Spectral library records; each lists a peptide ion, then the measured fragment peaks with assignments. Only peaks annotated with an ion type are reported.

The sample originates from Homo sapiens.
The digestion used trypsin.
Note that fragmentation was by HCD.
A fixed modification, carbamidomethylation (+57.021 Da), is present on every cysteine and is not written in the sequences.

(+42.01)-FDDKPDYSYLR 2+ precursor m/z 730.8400
- mz 913.4406 abund 1.00 <y7>
- mz 701.3618 abund 0.19 <y5>
- mz 120.0807 abund 0.16 <F immonium>
- mz 175.1190 abund 0.11 <y1>
- mz 190.0862 abund 0.11 <b1>
- mz 521.2717 abund 0.05 <y8++>
- mz 162.0914 abund 0.05 <a1>
- mz 721.8343 abund 0.05 <prec-H2O++>
- mz 136.0755 abund 0.05 <Y immonium>
- mz 244.1288 abund 0.04 <internal DK>
- mz 305.1129 abund 0.03 <b2>
- mz 538.2980 abund 0.03 <y4>
- mz 231.0602 abund 0.03 <internal DD>
- mz 816.3945 abund 0.03 <y6>
Estimated probability: 99%